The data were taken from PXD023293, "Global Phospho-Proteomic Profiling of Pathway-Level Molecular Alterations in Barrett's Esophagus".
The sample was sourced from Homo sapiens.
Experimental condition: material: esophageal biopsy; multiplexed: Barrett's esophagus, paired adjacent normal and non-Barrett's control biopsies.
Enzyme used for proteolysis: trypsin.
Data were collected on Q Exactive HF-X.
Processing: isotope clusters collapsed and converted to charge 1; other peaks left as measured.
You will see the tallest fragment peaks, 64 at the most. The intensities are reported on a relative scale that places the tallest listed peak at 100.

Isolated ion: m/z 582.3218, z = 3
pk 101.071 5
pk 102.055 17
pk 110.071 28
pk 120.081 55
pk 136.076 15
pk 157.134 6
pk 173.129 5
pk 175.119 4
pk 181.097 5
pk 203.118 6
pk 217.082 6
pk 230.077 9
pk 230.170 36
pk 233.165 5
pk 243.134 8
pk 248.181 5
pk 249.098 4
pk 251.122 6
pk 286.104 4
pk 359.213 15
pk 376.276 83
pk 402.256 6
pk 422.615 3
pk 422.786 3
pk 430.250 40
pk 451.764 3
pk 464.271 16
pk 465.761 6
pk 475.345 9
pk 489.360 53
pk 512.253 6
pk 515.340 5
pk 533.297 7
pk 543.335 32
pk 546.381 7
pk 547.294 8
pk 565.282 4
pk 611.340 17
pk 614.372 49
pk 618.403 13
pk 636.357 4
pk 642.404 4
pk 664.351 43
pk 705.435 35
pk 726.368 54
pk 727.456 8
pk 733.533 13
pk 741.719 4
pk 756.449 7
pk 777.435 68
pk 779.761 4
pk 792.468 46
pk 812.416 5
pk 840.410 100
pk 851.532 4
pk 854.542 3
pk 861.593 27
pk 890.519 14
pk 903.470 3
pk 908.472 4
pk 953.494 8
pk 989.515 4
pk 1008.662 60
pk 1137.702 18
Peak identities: y1 +K(tmt) 376.276, y2 +L 489.360, y3 +E 618.403, y4 +S 705.435, y5 +S 792.468, b2 +(tmt)-SF 464.271, b3 +F 611.340, b4 +D 726.368, b5 +N 840.410, b6 +I 953.494, a5 812.416, internal-SE 217.082, internal-DN 230.077, internal-EL 243.134, imm(E) 102.055, imm(F) 120.081, cleaved tag 230.170
Candidates:
* (tmt)-SFFDNISSELK(tmt), firm
Monoisotopic mass: 1743.9449 Da; Error: -0.8 ppm; Intensity explained: 48%; Protein match: Protein LSM14 homolog B (LSM14B, Q9BX40); Protein's organism: Homo sapiens; Measured neutral mass: 1743.944 Da; Order not shown by the fragments: S1-F2